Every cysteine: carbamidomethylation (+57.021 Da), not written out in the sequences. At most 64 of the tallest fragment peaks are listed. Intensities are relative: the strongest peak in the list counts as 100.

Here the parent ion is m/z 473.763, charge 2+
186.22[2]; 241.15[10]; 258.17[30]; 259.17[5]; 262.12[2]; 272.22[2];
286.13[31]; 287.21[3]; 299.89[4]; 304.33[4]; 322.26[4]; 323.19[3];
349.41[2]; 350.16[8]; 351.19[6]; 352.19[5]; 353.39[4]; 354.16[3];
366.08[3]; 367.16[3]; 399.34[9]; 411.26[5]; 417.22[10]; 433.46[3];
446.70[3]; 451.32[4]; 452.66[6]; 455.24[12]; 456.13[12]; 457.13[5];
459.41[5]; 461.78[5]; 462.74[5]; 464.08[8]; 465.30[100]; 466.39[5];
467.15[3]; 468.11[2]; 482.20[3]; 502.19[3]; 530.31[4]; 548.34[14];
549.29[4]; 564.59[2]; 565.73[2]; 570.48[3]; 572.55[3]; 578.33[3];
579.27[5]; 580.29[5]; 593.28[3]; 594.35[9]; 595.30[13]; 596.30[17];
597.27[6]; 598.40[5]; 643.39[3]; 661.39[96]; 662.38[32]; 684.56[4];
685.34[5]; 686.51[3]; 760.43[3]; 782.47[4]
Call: WVLMIER
Confidence: strong
Close rivals: WVIMIER, very weak
PTMs: none
Molecular formula: C44H71N11O10S
Monoisotopic mass: 945.5106 Da
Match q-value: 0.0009
Neutral mass: 945.511 Da
Stretches of unproven order: I5-R7
Peaks accounted for (best match):
- y3, 417.22
- y4, 548.34
- y5, 661.39
- y6, 760.43
- b2, 286.13
- b3, 399.34
- a2, 258.17
- y4 isotope, 549.29
- y5 isotope, 662.38

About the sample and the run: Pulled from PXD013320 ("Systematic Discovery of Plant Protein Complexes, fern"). Species sampled: Ceratopteris richardii. Experimental condition: run type: fraction series; material: frond extract; extract: native extract, size exclusion chromatography. Peptides were generated by digestion with trypsin. Spectrometer: Orbitrap Fusion. Fragment masses are of low resolution, good to about 0.5 m/z.